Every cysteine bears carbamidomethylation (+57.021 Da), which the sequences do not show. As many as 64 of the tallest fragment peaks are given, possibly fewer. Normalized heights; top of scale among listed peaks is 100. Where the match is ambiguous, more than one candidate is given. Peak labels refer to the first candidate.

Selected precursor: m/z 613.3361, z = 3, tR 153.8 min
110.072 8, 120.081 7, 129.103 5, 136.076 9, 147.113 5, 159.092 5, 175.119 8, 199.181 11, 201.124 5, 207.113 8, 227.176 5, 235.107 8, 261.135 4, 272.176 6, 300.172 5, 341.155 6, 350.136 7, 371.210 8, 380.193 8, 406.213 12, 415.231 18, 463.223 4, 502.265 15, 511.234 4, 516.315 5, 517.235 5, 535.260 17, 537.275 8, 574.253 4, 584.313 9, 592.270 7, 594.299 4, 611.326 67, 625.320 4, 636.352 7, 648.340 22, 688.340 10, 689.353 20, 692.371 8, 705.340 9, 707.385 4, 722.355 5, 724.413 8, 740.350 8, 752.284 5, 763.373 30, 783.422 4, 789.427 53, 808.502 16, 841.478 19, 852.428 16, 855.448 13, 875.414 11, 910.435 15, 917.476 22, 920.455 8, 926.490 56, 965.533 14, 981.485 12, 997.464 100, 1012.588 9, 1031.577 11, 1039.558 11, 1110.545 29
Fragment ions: 110.072 (Imm-H), 175.119 (y1), 537.275 (b6), 636.352 (b7), 692.371 (y6), 707.385 (b8), 789.427 (y7), 1031.577 (b12-H2O)
Peptide call: HAVASAVAATGLPALVM(diox)AR, 40%

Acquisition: The study covers Homo sapiens and Toxoplasma gondii RH. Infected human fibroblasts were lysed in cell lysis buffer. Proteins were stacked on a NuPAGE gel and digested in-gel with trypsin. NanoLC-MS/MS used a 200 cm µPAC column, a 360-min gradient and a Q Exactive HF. Conditions of this sample: strain: RH AP2XII-1 mAID / AP2XI-2 mAID; material: infected human foreskin fibroblast cells; genotype: AP2XII-1 and AP2XI-2 conditional double knockdown (auxin-inducible degron); treatment: indole-3-acetic acid (AP2 depletion); time: 48 h; medium: DMEM with 10% fetal bovine serum. Proteins were proteolysed with trypsin. Measured on Q Exactive HF.